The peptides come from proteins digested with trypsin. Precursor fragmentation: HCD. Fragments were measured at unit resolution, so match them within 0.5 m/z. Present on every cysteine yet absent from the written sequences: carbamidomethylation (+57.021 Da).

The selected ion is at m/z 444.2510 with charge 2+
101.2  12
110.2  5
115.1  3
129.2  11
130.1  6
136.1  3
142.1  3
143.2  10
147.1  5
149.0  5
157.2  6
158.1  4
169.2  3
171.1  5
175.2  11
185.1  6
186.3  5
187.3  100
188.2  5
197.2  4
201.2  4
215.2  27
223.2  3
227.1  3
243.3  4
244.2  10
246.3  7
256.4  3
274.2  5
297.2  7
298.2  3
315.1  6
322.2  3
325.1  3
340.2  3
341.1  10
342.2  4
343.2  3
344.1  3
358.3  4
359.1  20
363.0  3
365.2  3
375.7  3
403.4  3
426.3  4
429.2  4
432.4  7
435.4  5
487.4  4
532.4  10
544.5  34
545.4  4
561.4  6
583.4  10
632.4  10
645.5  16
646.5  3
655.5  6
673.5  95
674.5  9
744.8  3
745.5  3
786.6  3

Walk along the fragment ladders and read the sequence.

The precursor has m/z 444.2510 and charge 2+, which gives a neutral mass of 886.487 Da.

y series read C-terminus first; origin at water plus a proton (19.018):
y1 175.2: +156.2 = R
y2 246.3: +71.1 = A
y3 359.1: +112.8 = L/I
y4 487.4: +128.3 = K/Q
y5 544.5: +57.1 = G
y6 673.5: +129.0 = E
y7 786.6: +113.1 = L/I
Gap from the last y ion to MH+: 100.9 = T

We match the spectrum to TLEGQLAR, calculated mass 886.487 Da. Caveat: nothing in these steps tells L from I or K from Q.

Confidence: high, 99%
Annotation: 187.3 -> a2 | 673.5 -> y6 | 544.5 -> y5 | 215.2 -> b2 | 359.1 -> y3 | 175.2 -> y1 | 244.2 -> y4^2 | 674.5 -> y6 iso1 | 246.3 -> y2 | 655.5 -> y6-H2O | 157.2 -> y1-H2O | 487.4 -> y4 | 545.4 -> y5 iso1 | 197.2 -> b2-H2O | 786.6 -> y7